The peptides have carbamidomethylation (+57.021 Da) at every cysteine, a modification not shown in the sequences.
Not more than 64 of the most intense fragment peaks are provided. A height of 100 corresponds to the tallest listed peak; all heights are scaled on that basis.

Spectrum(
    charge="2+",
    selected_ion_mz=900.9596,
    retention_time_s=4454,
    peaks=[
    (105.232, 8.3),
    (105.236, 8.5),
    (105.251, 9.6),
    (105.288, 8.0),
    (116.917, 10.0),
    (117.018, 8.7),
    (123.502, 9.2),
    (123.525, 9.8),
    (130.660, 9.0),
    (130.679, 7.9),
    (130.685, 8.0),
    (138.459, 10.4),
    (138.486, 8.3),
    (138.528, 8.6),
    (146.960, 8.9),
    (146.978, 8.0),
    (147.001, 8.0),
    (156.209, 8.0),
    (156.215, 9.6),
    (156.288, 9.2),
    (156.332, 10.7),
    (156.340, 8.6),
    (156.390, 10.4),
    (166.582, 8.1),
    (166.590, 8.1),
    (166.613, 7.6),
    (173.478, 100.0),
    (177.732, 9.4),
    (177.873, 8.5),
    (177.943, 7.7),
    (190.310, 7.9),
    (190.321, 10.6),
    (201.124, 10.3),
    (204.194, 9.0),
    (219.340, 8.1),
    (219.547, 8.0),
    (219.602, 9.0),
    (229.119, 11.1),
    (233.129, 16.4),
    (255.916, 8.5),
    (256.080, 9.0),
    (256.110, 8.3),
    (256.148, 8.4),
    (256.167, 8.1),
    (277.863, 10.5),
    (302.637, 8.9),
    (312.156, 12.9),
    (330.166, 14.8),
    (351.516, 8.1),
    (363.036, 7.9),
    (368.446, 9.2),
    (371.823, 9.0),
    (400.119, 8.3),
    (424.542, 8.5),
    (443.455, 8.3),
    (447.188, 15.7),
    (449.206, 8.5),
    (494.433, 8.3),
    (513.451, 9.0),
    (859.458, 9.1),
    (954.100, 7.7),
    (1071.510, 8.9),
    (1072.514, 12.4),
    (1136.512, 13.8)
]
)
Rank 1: DITLQADSVFLQHEGK, probability 0.60; anything else, probability 0.40
Measured neutral mass: 1799.905 Da
Assignments: 201.124 -> a2, 229.119 -> b2, 312.156 -> b3-18, 330.166 -> b3, 1072.514 -> b10-18

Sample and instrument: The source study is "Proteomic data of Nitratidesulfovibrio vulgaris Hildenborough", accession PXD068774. Species sampled: Nitratidesulfovibrio vulgaris str. Hildenborough. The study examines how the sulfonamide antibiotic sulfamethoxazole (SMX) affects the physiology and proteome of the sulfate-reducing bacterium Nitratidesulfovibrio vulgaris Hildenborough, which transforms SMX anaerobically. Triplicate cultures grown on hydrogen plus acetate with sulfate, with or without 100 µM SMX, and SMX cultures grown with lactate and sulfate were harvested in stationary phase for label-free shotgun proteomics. Cell pellets freeze-thaw lysed, deoxycholate, DTT/IAA, in-solution trypsin digestion, BSA spike, C18 ziptip desalting; nanoLC C18 120-min gradient, Orbitrap Fusion positive mode, CID MS2 in ion trap, label-free. Sample conditions: strain: Hildenborough DSM 644; material: whole cell pellet; treatment: no sulfamethoxazole; dose: 0 µM; medium: hydrogen, acetate, sulfate; time: day 31, late stationary phase; extract: tryptic digest of crude extract. Proteolytic enzyme: trypsin. Data were collected with HCD fragmentation on Orbitrap Fusion.